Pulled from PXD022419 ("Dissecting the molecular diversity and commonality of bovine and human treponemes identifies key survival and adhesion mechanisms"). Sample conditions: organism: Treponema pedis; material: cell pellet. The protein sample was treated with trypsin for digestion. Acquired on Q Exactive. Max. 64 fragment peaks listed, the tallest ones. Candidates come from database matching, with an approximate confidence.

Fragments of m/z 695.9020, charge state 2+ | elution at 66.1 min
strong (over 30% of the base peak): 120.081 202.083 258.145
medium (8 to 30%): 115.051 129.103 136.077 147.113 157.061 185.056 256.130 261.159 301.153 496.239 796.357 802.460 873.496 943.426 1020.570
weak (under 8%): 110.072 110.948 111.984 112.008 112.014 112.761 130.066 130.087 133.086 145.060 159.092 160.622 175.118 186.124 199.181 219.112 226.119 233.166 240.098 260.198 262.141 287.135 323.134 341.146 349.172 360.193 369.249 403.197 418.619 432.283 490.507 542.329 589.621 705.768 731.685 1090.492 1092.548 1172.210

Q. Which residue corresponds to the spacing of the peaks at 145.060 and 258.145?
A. The separation is 113.085, consistent with leucine or isoleucine (L/I) at residue mass 113.084.

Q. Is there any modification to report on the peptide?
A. The answer is no.

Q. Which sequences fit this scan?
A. SGLLFALEQTALK (high, 99%)

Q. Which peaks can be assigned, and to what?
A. 147.113 is y1, 260.198 is y2, 432.283 is y4, 802.460 is y7, 873.496 is y8, 1020.570 is y9, 145.060 is b2, 258.145 is b3, 129.103 is y1-H2O, 130.087 is y1-NH3, 542.329 is y5-H2O, 120.081 is imm(F)

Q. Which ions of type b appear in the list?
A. b2 and b3.